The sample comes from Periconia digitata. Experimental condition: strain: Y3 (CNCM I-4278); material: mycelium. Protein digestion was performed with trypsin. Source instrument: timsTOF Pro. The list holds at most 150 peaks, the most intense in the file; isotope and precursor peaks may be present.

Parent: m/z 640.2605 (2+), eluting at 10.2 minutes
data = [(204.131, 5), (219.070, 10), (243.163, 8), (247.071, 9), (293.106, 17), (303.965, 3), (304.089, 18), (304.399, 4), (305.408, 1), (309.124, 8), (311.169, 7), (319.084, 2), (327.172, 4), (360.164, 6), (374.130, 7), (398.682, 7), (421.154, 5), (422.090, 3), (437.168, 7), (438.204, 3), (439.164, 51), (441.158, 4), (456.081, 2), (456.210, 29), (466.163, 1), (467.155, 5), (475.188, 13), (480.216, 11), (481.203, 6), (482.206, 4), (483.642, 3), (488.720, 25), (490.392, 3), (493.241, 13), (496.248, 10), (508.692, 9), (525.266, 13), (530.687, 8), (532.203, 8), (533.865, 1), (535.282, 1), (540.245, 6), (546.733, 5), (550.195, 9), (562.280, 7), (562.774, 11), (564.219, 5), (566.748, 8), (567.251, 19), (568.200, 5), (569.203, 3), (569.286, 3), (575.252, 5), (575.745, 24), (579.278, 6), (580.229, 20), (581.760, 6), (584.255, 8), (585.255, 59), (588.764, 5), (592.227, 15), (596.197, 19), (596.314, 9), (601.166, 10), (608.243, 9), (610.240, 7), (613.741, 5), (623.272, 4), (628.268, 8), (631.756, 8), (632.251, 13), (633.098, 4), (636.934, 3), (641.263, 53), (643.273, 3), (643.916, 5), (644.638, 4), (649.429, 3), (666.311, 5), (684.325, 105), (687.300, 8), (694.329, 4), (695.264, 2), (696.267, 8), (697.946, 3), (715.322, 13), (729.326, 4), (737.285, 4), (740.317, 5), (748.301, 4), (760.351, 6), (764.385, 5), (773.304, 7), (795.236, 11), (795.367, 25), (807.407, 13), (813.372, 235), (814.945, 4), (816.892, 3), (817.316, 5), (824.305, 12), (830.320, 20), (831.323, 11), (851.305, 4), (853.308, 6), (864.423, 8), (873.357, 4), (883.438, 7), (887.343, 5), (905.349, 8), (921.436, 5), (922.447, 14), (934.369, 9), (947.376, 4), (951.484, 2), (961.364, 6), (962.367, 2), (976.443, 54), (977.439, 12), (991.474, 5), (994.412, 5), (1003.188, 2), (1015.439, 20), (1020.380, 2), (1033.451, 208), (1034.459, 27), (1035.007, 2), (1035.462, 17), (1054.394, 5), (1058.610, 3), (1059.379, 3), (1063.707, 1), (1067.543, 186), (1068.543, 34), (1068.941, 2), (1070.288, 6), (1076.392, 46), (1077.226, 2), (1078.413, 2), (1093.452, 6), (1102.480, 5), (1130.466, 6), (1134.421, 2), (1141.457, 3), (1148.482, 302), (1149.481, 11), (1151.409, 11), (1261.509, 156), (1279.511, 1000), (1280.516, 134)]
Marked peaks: y2 +GK (204.131); y4 +HD (456.210); y5 +E (585.255); y6 +V (684.325); y7 +E (813.372); y8 +Y (976.443); y8^2 (488.720); y9 +G (1033.451); y10 +D (1148.482); b2 +MD (247.071); b3 +G (304.089); b4 +Y (467.155); b5 +E (596.197); b6 +V (695.264); b7 +E (824.305); b8 +H (961.364); b9 +D (1076.392); y4-H2O (438.204); y5-H2O (567.251); y6-H2O (666.311); y7-H2O (795.367); y7-NH3^2 (398.682); y9-H2O (1015.439); y10-H2O (1130.466); a4 (439.164); a5 (568.200); precursor-NH3^2 (631.756); precursor (1279.511); internal VEHD (481.203); a5 M+1 (569.203); b8 M+1 (962.367); y8 M+1 (977.439); y9 M+1 (1034.459); y9 M+2 (1035.462); y10 M+1 (1149.481); precursor M+1 (1280.516)
Likeliest peptide: MDGYEVEHDGK (confidence 99%)
Mods: none | Chemical formula: C53H78N14O21S | Monoisotopic mass: 1278.5187 Da | Intensity explained: 69% | Cleavages seen: 9 of 10 | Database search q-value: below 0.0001 | Species: Periconia digitata | Measured neutral mass: 1278.506 Da | Residues whose order the peaks leave open: G10-K11